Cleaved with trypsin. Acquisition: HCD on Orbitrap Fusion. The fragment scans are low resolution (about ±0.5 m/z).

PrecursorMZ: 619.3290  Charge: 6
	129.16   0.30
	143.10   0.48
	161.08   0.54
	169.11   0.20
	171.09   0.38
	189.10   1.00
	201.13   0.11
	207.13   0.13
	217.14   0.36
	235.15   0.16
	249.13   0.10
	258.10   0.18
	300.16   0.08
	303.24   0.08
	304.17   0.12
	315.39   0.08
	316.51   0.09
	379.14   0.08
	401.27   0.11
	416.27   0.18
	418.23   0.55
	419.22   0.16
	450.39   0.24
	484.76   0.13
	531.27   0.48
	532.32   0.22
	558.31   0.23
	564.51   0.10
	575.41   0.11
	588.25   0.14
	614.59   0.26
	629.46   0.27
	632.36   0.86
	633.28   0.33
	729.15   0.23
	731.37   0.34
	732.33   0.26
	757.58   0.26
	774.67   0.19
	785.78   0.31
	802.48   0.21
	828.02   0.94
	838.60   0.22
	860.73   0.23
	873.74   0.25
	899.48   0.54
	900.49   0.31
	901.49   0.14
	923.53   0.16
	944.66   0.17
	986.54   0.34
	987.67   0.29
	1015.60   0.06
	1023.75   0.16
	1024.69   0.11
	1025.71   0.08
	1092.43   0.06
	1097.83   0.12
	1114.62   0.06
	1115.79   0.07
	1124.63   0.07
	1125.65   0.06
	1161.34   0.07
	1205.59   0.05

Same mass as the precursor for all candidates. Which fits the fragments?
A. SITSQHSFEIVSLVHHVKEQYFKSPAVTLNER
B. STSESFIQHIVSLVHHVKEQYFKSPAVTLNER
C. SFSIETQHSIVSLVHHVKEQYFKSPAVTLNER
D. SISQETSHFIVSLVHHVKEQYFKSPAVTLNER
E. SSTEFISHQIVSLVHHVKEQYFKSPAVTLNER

B.

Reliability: confident, 99%
Marked peaks: 189.10: b2 | 632.36: y5 | 418.23: y3 | 161.08: a2 | 899.48: y8 | 531.27: y4 | 171.09: b2-H2O | 986.54: y9 | 731.37: y6 | 633.28: y5 M+1 | 900.49: y8 M+1 | 450.39: y8++ | 532.32: y4 M+1 | 802.48: y7 | 258.10: b3-H2O | 944.66: y24+++ | 419.22: y3 M+1 | 1023.75: y17++ | 304.17: y2 | 1114.62: y10 | 1092.43: y18++ | 1015.60: b18++